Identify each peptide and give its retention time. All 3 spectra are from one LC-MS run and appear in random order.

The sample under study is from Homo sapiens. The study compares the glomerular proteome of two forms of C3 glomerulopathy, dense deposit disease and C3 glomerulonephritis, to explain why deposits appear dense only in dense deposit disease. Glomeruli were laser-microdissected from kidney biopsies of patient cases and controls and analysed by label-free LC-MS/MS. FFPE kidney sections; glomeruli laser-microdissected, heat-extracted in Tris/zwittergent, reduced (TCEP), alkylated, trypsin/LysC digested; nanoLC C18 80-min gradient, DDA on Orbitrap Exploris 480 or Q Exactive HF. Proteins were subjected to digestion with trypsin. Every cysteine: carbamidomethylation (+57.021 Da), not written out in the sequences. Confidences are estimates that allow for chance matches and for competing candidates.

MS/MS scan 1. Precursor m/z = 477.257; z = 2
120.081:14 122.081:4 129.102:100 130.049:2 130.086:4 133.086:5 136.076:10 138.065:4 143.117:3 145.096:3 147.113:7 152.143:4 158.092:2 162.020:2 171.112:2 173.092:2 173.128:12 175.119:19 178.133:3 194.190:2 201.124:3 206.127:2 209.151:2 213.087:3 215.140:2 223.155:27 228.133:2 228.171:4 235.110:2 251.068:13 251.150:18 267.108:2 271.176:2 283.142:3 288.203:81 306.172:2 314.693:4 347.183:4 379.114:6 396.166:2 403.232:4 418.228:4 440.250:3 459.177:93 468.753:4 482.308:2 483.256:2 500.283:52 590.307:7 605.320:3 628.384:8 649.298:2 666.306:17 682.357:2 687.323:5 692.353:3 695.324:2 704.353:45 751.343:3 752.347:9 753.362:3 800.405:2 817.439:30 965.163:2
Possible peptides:
1) [Gln->pyro-Glu]-QDVKPDIR | 0.99
Fragment annotation: 158.092 [y1-NH3], 175.119 [y1], 271.176 [y2-NH3], 288.203 [y2], 314.693 [y5++], 403.232 [y3], 440.250 [int. DVKP], 483.256 [y4-NH3], 500.283 [y4], 628.384 [y5], 666.306 [b6]
tR = 18.9 min

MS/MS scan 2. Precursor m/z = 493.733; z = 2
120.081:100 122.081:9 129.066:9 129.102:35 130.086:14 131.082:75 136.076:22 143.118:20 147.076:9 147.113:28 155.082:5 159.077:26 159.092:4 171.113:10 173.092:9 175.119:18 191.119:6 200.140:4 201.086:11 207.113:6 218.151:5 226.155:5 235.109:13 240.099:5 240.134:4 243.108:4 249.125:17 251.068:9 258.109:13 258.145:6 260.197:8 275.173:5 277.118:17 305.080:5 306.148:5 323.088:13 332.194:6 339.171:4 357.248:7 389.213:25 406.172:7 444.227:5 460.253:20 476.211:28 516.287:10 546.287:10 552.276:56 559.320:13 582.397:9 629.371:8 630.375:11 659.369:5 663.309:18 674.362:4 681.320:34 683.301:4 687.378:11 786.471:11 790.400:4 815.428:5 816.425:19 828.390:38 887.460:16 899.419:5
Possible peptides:
1) SAFEYGGQK | 0.99
Fragment annotation: 120.081 [Imm-F], 129.102 [y1-H2O], 130.086 [y1-NH3], 131.082 [a2], 136.076 [Imm-Y], 147.113 [y1], 159.077 [b2], 243.108 [int. GGQ], 249.125 [int. FE-CO], 258.145 [y2-NH3], 275.173 [y2], 277.118 [int. FE], 306.148 [b3], 332.194 [y3], 389.213 [y4], 406.172 [int. YGGQ], 552.276 [y5], 663.309 [y6-H2O], 681.320 [y6], 828.390 [y7], 899.419 [y8]
tR = 16.3 min

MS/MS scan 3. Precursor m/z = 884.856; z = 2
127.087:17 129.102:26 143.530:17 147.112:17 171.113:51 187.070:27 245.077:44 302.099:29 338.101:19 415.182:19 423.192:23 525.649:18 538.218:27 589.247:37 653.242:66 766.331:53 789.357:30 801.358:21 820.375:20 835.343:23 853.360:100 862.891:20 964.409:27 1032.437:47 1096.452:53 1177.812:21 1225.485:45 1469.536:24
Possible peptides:
1) LGEDEEDQSLDDM[Oxidation]EK | 0.99
Fragment annotation: 129.102 [y1-H2O], 147.112 [y1], 171.113 [b2], 187.070 [int. GE], 245.077 [int. ED], 302.099 [int. GED], 415.182 [b4], 423.192 [y3], 538.218 [y4], 589.247 [y5-CH4SO], 653.242 [y5], 766.331 [y6], 789.357 [y7-CH4SO], 835.343 [y7-H2O], 853.360 [y7], 964.409 [y8-NH3], 1096.452 [y9], 1225.485 [y10], 1469.536 [y12]
tR = 18.3 min